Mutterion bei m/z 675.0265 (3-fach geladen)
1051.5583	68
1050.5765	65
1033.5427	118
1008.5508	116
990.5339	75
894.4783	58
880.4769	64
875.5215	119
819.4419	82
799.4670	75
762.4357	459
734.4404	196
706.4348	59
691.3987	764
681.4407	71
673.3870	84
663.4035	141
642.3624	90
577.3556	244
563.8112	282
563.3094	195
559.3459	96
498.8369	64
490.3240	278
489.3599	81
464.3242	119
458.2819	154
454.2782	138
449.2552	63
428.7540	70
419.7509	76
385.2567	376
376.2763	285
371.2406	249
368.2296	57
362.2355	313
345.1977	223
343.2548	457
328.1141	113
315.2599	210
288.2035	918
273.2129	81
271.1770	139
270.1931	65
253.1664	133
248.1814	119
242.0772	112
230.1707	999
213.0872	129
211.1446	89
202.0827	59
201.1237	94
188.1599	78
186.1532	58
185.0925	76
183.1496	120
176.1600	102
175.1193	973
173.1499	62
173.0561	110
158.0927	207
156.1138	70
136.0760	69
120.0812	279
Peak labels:
y_1	175.1193
y_2	288.2035
y_3	385.2567
b_1	343.2548
b_2	490.3240
b_3	577.3556
b_4	691.3987
b_5	762.4357
b_6	875.5215
y_1-17	158.0927
y_2-18	270.1931
y_2-17	271.1770
y_3-17	368.2296
y_4-98	454.2782
y_6-98(2+)	362.2355
y_7-98(2+)	419.7509
y_9-98	1050.5765
b_3-18	559.3459
b_4-18	673.3870
b_13-98(2+)	819.4419
a_1	315.2599
a_4	663.4035
a_5	734.4404
parent-98(3+)	642.3624
int. LP-28	183.1496
int. PD-28	185.0925
int. SN	202.0827
int. LP	211.1446
int. PD	213.0872
int. PDD	328.1141
imm. F	120.0812
tag ion	230.1707
Proposed sequence: [+229.1629]-IFSNALPDDLRS[+79.9663]PIR (prob. 99%)
Chemical formula: C84[13C]4H145N23[15N]O28P | Matched intensity: 70% | Backbone bonds with an ion: 9 of 14 | Organism: Mus musculus | Order not fixed by the main ion series: P7-S12

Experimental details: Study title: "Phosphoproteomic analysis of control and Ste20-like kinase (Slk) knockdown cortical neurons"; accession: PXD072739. The sample was taken from Mus musculus. Recorded for this sample: material: cultured cortical neurons; time: 14-15 days in vitro; medium: Basal Medium Eagle with B-27, FBS, glucose, L-glutamine; extract: phosphopeptide enrichment; mixed conditions: control vector (channels 126-128C) and Slk knockdown shRNA (channels 129N-131). Cleavage enzyme: trypsin. Data were collected with HCD fragmentation on Q Exactive.